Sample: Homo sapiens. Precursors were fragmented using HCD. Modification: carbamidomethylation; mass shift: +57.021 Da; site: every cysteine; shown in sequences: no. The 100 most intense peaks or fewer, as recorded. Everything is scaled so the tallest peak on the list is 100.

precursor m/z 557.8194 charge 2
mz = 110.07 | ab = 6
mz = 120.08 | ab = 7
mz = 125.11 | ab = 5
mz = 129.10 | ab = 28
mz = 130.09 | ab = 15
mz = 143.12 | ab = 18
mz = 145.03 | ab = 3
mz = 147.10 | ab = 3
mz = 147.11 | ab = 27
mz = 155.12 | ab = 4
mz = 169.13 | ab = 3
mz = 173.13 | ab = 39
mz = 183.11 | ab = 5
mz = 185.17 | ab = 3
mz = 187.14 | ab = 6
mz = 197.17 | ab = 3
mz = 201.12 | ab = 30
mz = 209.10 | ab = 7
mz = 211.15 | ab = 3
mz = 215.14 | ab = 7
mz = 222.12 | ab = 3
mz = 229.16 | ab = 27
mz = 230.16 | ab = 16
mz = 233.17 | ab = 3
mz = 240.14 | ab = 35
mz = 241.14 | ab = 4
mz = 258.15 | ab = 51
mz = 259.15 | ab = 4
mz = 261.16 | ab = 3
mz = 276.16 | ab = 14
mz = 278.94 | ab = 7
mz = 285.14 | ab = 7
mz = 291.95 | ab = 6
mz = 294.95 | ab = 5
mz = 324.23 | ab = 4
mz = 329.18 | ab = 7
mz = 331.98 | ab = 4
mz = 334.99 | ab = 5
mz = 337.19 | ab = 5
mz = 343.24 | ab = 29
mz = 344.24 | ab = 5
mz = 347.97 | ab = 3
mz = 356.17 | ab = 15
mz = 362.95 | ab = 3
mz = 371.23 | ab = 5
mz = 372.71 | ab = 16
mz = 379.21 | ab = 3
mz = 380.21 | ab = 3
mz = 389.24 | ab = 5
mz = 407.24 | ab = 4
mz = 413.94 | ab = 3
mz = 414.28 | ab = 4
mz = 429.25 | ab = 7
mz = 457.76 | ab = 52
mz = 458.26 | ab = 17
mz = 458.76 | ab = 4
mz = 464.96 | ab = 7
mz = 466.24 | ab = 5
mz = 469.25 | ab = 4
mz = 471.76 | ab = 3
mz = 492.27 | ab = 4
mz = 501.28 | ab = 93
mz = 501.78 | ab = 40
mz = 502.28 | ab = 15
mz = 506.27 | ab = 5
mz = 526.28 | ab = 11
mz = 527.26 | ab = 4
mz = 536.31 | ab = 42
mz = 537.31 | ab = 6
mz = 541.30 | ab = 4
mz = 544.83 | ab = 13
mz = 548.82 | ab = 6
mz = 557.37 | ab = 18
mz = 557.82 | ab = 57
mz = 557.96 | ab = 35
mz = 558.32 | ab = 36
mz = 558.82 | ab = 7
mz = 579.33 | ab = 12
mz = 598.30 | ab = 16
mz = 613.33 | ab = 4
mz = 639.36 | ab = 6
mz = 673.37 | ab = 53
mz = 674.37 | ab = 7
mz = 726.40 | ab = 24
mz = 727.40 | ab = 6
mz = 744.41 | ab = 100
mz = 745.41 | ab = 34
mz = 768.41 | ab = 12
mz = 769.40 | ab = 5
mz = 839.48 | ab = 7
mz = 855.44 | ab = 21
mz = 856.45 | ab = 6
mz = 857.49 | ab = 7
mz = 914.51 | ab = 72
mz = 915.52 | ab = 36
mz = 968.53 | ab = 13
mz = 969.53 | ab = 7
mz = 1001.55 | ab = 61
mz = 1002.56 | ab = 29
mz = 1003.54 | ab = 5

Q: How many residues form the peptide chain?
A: It has 10 residues.

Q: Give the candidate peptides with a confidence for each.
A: LSGIAHFLEK, 99%

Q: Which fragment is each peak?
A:
147.11,y1+
276.16,y2+
389.24,y3+
536.31,y4+
673.37,y5+
337.19,y5++
744.41,y6+
372.71,y6++
857.49,y7+
429.25,y7++
914.51,y8+
457.76,y8++
1001.55,y9+
501.28,y9++
201.12,b2+
258.15,b3+
371.23,b4+
579.33,b6+
726.40,b7+
839.48,b8+
968.53,b9+
129.10,y1-H2O+
130.09,y1-NH3+
492.27,y9-H2O++
183.11,b2-H2O+
240.14,b3-H2O+
173.13,a2+
343.24,a4+
548.82,precursor-H2O++
209.10,int. AH
233.17,int. FL-CO
261.16,int. FL
285.14,int. HF
329.18,int. SGIA
356.17,int. AHF
379.21,int. GIAH
527.26,int. HFLE
110.07,Imm-H
120.08,Imm-F
241.14,b3-H2O+ iso1
259.15,b3+ iso1
344.24,a4+ iso1
458.26,y8++ iso1
458.76,y8++ iso2
501.78,y9++ iso1
502.28,y9++ iso2
537.31,y4+ iso1
674.37,y5+ iso1
727.40,b7+ iso1
745.41,y6+ iso1
915.52,y8+ iso1
969.53,b9+ iso1
1002.56,y9+ iso1

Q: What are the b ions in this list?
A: b2, b3, b4, b6, b7, b8 and b9.

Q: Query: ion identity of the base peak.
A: The peak at m/z 744.41 is the ion y6+, which here means the last 6 residues (AHFLEK), charge 1+.

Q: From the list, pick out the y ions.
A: y1, y2, y3, y4, y5, y6, y7, y8 and y9.